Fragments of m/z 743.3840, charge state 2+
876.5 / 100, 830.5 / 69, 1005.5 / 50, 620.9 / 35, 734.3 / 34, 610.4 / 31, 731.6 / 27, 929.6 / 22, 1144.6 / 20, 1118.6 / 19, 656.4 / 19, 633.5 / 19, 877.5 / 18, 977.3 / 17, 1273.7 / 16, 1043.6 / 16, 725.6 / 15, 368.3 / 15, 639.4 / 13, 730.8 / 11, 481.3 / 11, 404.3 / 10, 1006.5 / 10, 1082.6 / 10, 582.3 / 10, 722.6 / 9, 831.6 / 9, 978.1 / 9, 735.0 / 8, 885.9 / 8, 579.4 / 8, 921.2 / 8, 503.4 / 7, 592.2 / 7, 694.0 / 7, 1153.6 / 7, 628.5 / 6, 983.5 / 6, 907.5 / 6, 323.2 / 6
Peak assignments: 579.4 (y5), 876.5 (y8 +PTV), 1005.5 (y9 +E), 503.4 (y9 2+), 1118.6 (y10 +I), 633.5 (y11 2+ +F), 368.3 (b3 +GYF), 481.3 (b4 +I), 610.4 (b5 +E), 907.5 (b8 +PTV), 592.2 (b5-H2O), 582.3 (a5), 734.3 (prec-H2O 2+), 877.5 (y8 M+1), 1006.5 (y9 M+1)
What it could be:
  GYFIEPTVFADVK (0.90)
Calculated monoisotopic mass: 1484.7551 Da
Precursor error: -1.1 ppm
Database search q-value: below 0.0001
Neutral mass: 1484.753 Da

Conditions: The sample is from Magallana gigas. For digestion, trypsin was used. Fragments were measured at unit resolution, so match them within 0.5 m/z.